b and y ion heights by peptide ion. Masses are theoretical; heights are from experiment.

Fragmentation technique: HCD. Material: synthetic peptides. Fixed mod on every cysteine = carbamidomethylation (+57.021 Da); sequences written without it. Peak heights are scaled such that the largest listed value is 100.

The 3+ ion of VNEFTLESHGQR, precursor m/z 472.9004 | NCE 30
    175.119=14.71 "y1"
    214.119=45.90 "b2"
    292.649=16.17 "y5++"
    303.178=5.68 "y2"
    343.161=11.94 "b3"
    357.170=19.04 "y6++"
    360.199=39.43 "y3"
    413.712=45.41 "y7++"
    464.236=93.70 "y8++"
    497.258=34.35 "y4"
    537.770=58.89 "y9++"
    584.290=95.75 "y5"
    602.291=39.87 "y10++"
    659.313=44.04 "y11++"
    713.333=100.00 "y6"
    826.417=54.00 "y7"
    927.464=55.47 "y8"
    1057.495=1.06 "b9"
    1074.533=17.21 "y9"

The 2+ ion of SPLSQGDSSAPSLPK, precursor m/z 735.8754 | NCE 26
    147.113=4.10 "y1"
    185.092=38.06 "b2"
    244.166=100.00 "y2"
    298.176=48.00 "b3"
    385.208=34.28 "b4"
    444.282=3.09 "y4"
    513.267=25.68 "b5"
    541.334=60.69 "y5"
    543.775=4.98 "y11++"
    570.288=6.74 "b6"
    587.291=7.14 "y12++"
    612.372=10.89 "y6"
    643.833=7.95 "y13++"
    685.315=13.61 "b7"
    692.359=37.87 "y14++"
    699.404=12.46 "y7"
    772.347=4.91 "b8"
    786.436=24.01 "y8"
    859.379=4.19 "b9"
    901.463=19.91 "y9"
    930.416=24.08 "b10"
    958.484=94.34 "y10"
    1027.469=1.35 "b11"
    1086.543=38.77 "y11"
    1114.501=3.91 "b12"
    1173.575=82.28 "y12"
    1227.585=20.47 "b13"
    1286.659=18.09 "y13"

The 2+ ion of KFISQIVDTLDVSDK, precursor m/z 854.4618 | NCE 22
    147.113=65.52 "y1"
    276.171=35.48 "b2"
    349.172=84.53 "y3"
    389.255=65.57 "b3"
    448.240=93.71 "y4"
    563.267=39.57 "y5"
    604.345=65.67 "b5"
    717.429=83.03 "b6"
    777.399=84.63 "y7"
    790.414=52.00 "y14++"
    816.498=71.36 "b7"
    892.426=59.43 "y8"
    931.525=83.88 "b8"
    991.494=100.00 "y9"
    1104.578=47.03 "y10"
    1232.637=53.34 "y11"
    1260.683=87.57 "b11"
    1319.669=82.39 "y12"
    1359.752=34.18 "b12"
    1432.753=63.62 "y13"
    1561.811=57.63 "b14"
    1579.821=67.71 "y14"

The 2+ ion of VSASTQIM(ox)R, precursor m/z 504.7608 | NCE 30
    175.119=11.26 "y1"
    187.108=57.32 "b2"
    258.145=4.90 "b3"
    282.152=2.25 "y4++"
    322.154=14.14 "y2"
    332.676=7.45 "y5++"
    345.177=5.09 "b4"
    376.192=7.83 "y6++"
    411.711=3.74 "y7++"
    435.238=25.49 "y3"
    446.225=11.65 "b5"
    455.227=5.02 "y8++"
    563.297=31.01 "y4"
    574.283=0.86 "b6"
    664.345=46.78 "y5"
    687.367=40.72 "b7"
    751.377=84.91 "y6"
    822.414=100.00 "y7"
    909.446=87.60 "y8"

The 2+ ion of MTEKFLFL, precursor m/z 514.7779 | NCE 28
    132.102=87.50 "y1"
    233.095=39.72 "b2"
    279.170=88.43 "y2"
    319.154=0.87 "b5++"
    362.138=4.65 "b3"
    375.696=4.50 "b6++"
    392.254=1.45 "y3"
    449.231=5.33 "b7++"
    490.233=13.06 "b4"
    539.323=4.08 "y4"
    637.301=29.59 "b5"
    667.418=23.05 "y5"
    750.385=99.95 "b6"
    796.460=66.02 "y6"
    897.508=100.00 "y7"

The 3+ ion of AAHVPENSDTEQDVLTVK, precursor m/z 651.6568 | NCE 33
    143.081=3.40 "b2"
    147.113=35.42 "y1"
    246.181=20.45 "y2"
    280.140=87.21 "b3"
    303.156=2.52 "b6++"
    347.229=44.87 "y3"
    360.177=7.81 "b7++"
    379.209=100.00 "b4"
    401.737=3.22 "y7++"
    403.693=9.83 "b8++"
    460.313=35.91 "y4"
    461.207=6.19 "b9++"
    476.262=5.08 "b5"
    511.731=11.60 "b10++"
    516.782=2.99 "y9++"
    559.381=26.03 "y5"
    576.252=3.22 "b11++"
    605.304=20.26 "b6"
    674.408=47.19 "y6"
    697.795=5.35 "b13++"
    719.347=20.65 "b7"
    802.467=52.39 "y7"
    806.379=11.35 "b8"
    921.406=18.62 "b9"
    931.509=32.50 "y8"
    1022.454=5.44 "b10"
    1032.557=20.20 "y9"
    1147.584=8.53 "y10"
    1151.496=5.83 "b11"

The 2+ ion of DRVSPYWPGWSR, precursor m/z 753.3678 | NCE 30
    175.119=11.76 "y1"
    262.151=1.05 "y2"
    272.135=6.57 "b2"
    371.204=1.23 "b3"
    458.236=3.88 "b4"
    524.754=1.18 "y8++"
    568.270=2.38 "y9++"
    602.305=16.48 "y5"
    695.854=100.00 "y11++"
    718.352=5.05 "b6"
    788.384=5.00 "y6"
    904.431=17.35 "b7"
    951.447=1.08 "y7"
    1048.500=14.47 "y8"
    1058.505=4.87 "b9"
    1135.532=10.80 "y9"
    1234.600=8.67 "y10"
    1244.585=2.41 "b10"
    1331.617=4.32 "b11"

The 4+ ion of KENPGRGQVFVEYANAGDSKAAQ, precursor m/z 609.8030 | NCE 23
    147.076=63.38 "y1"
    218.114=3.63 "y2"
    374.185=11.94 "y8++"
    431.207=7.58 "y9++"
    502.256=6.27 "b13+++"
    504.278=18.14 "y5"
    525.935=15.15 "b14+++"
    526.262=14.07 "b5"
    557.294=9.61 "b10++"
    587.629=33.74 "b16+++"
    606.828=16.04 "b11++"
    619.305=25.20 "y6"
    671.349=100.00 "b12++"
    676.326=80.27 "y7"
    747.363=29.81 "y8"
    752.881=68.65 "b13++"
    788.399=75.20 "b14++"
    845.421=45.56 "b15++"
    861.406=13.89 "y9"

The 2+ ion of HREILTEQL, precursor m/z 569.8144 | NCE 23
    132.102=2.55 "y1"
    260.160=14.32 "y2"
    294.167=2.20 "b2"
    325.193=0.96 "b5++"
    375.716=4.25 "b6++"
    389.203=2.77 "y3"
    423.210=0.87 "b3"
    440.238=14.62 "b7++"
    504.267=100.00 "b8++"
    536.294=9.51 "b4"
    603.335=4.91 "y5"
    649.378=17.40 "b5"
    750.426=11.55 "b6"
    845.461=0.73 "y7"
    879.468=34.59 "b7"
    1001.563=1.50 "y8"
    1007.527=7.15 "b8"

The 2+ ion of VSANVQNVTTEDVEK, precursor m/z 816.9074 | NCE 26
    147.113=8.93 "y1"
    187.108=13.06 "b2"
    258.145=9.77 "b3"
    276.155=15.37 "y2"
    372.188=59.18 "b4"
    375.224=9.18 "y3"
    471.256=37.21 "b5"
    490.251=15.54 "y4"
    581.783=9.34 "y10++"
    599.315=12.55 "b6"
    619.293=8.25 "y5"
    631.317=7.80 "y11++"
    688.339=6.90 "y12++"
    713.358=10.80 "b7"
    720.341=25.17 "y6"
    723.857=9.45 "y13++"
    767.373=3.74 "y14++"
    812.426=14.53 "b8"
    821.389=92.48 "y7"
    913.474=3.66 "b9"
    920.457=30.79 "y8"
    1034.500=71.88 "y9"
    1162.559=100.00 "y10"
    1261.627=27.49 "y11"
    1357.659=3.50 "b13"
    1375.670=13.42 "y12"
    1446.707=5.60 "y13"

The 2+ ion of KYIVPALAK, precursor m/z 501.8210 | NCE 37
    147.113=17.73 "y1"
    218.150=23.73 "y2"
    250.166=1.54 "y5++"
    252.663=0.17 "b4++"
    292.166=7.19 "b2"
    301.189=1.21 "b5++"
    331.234=17.25 "y3"
    393.250=0.30 "b7++"
    402.271=5.65 "y4"
    405.250=5.11 "b3"
    499.324=100.00 "y5"
    504.318=9.96 "b4"
    598.392=19.98 "y6"
    601.371=0.55 "b5"
    672.408=8.49 "b6"
    711.476=15.25 "y7"
    785.492=2.71 "b7"
    856.529=0.68 "b8"
    874.540=9.27 "y8"

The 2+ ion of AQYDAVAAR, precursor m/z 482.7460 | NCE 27
    175.119=2.12 "y1"
    200.103=49.37 "b2"
    246.156=1.73 "y2"
    317.193=9.56 "y3"
    363.166=2.60 "b3"
    383.198=1.28 "y7++"
    416.262=9.06 "y4"
    447.227=1.53 "y8++"
    478.193=1.10 "b4"
    487.299=19.15 "y5"
    549.230=0.65 "b5"
    602.326=30.54 "y6"
    648.299=0.26 "b6"
    765.389=100.00 "y7"
    893.448=0.59 "y8"

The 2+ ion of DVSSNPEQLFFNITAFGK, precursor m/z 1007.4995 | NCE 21
    147.113=3.46 "y1"
    204.134=39.82 "y2"
    215.103=15.08 "b2"
    302.135=20.94 "b3"
    351.203=36.91 "y3"
    389.167=4.66 "b4"
    422.240=24.85 "y4"
    503.210=35.89 "b5"
    523.287=40.53 "y5"
    600.262=3.26 "b6"
    636.372=11.26 "y6"
    707.872=0.53 "y12++"
    729.305=8.45 "b7"
    750.414=28.49 "y7"
    756.398=65.43 "y13++"
    813.420=25.71 "y14++"
    856.936=9.86 "y15++"
    897.483=38.94 "y8"
    900.452=35.96 "y16++"
    949.986=1.50 "y17++"
    970.448=29.39 "b9"
    1044.551=63.53 "y9"
    1117.516=12.84 "b10"
    1157.635=33.11 "y10"
    1264.584=6.72 "b11"
    1285.694=14.17 "y11"
    1378.627=3.38 "b12"
    1414.737=6.20 "y12"
    1491.711=10.32 "b13"
    1511.789=100.00 "y13"
    1592.759=3.75 "b14"
    1625.832=7.79 "y14"
    1663.796=4.23 "b15"
    1712.864=1.60 "y15"
    1799.896=1.62 "y16"
    1810.865=5.68 "b16"
    1867.886=0.62 "b17"